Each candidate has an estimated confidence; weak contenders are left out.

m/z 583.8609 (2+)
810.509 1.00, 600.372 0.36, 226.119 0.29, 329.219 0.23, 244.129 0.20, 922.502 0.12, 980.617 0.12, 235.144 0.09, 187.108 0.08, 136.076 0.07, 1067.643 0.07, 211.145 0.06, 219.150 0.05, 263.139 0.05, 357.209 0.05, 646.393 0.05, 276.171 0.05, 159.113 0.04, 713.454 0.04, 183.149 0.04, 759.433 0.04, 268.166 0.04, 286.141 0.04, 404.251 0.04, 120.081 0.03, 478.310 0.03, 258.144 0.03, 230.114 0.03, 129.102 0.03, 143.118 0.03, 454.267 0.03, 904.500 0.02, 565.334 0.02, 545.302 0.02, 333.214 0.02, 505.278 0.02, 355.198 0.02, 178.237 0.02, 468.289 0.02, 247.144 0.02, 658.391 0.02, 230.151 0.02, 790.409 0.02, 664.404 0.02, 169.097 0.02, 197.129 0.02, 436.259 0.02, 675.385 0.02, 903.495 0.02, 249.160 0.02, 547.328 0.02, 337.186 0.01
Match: VSGLPLPVASVK, 99%
Modified residues: none; Matched intensity: 69%; Backbone bonds with an ion: 9 of 11; Protein's organism: Trichoplusia ni
What each peak is: {"y1-H2O+": 129.10, "a2+": 159.11, "b2-H2O+": 169.10, "LP-CO internal": 183.15, "b2+": 187.11, "PV internal": 197.13, "LP internal": 211.15, "b3-H2O+": 226.12, "b3+": 244.13, "SGL internal": 258.14, "GLP internal": 268.17, "y3+": 333.21, "SGLP internal": 355.20, "y4+": 404.25, "b5-H2O+": 436.26, "b5+": 454.27, "PLPVAS internal": 565.33, "y6+": 600.37, "b7-H2O+": 646.39, "b7+": 664.40, "y7+": 713.45, "y8+": 810.51, "y10+": 980.62, "y11+": 1067.64}

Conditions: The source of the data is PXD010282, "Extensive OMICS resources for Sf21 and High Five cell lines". The study's record names Spodoptera frugiperda and Trichoplusia ni. Proteins were digested with trypsin. Note that fragments of known charge are reported as if singly charged.